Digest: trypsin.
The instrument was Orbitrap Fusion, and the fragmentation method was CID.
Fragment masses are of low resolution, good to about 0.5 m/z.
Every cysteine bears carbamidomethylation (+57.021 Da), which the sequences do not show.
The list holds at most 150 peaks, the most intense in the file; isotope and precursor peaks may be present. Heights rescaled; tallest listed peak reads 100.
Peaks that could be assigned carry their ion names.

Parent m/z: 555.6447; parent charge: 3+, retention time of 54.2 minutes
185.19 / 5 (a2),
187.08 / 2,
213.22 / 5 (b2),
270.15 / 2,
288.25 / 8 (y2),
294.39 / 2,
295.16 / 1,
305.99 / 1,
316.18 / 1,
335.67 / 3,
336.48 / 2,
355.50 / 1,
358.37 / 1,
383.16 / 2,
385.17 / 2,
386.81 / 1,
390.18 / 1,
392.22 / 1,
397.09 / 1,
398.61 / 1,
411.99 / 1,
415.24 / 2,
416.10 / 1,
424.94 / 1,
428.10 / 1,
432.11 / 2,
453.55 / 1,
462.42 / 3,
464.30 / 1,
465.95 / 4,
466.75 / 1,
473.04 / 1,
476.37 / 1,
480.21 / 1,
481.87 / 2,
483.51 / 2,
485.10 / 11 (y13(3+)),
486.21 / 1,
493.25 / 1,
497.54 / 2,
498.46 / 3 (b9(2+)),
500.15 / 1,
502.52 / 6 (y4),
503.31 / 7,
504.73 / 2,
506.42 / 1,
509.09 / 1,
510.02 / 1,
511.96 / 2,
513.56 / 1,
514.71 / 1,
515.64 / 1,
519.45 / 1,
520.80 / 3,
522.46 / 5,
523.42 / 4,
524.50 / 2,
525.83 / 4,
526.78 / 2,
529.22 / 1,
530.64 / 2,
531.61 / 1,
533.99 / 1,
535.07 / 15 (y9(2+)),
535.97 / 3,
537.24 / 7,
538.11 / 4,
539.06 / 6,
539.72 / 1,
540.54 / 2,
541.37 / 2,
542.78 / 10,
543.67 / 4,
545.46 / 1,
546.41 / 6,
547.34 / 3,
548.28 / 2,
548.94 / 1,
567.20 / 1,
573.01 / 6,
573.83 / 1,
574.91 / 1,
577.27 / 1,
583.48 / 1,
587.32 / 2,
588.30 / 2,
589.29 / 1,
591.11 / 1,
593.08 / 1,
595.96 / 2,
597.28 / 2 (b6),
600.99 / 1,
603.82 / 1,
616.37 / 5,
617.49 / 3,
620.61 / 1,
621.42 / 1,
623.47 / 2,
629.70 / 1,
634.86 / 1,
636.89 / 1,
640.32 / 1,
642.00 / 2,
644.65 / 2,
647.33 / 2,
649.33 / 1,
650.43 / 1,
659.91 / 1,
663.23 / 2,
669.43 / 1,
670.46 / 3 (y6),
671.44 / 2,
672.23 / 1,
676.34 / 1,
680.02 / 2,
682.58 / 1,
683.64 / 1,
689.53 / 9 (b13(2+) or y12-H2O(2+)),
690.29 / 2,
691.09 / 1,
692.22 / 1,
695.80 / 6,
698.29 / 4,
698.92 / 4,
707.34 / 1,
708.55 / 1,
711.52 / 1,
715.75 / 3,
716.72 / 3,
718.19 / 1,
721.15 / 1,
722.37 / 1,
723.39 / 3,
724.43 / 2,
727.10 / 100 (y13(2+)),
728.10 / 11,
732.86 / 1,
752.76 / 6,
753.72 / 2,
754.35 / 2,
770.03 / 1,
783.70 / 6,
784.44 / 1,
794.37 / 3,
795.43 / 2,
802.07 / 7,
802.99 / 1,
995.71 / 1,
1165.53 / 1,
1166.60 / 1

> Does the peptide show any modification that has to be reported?
No, nothing to report.

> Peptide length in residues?
15 amino acid residues.

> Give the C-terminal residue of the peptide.
Arginine, R.

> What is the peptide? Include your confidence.
VLGPDDERIPAVDLR (prob. 99%)

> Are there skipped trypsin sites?
1, C-terminal to R8.